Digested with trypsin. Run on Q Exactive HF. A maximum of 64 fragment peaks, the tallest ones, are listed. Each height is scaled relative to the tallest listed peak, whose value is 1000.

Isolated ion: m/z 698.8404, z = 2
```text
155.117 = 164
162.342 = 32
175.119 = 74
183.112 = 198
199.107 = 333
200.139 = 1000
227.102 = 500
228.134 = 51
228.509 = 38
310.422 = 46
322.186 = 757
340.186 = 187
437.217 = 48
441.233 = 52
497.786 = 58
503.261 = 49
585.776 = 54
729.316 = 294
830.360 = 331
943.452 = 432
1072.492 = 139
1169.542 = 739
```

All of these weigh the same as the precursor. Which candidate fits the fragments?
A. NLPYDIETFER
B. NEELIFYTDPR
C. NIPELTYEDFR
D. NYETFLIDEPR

Answer: C

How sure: near certain, 99%
Fragment annotation: y(1) = 175.119; y(2) = 322.186; y(3) = 437.217; y(5) = 729.316; y(6) = 830.360; y(7) = 943.452; y(8) = 1072.492; y(9) = 1169.542; b(2) = 228.134; a(2) = 200.139; PE-CO internal = 199.107; PE internal = 227.102; IPE internal = 340.186; PELT internal = 441.233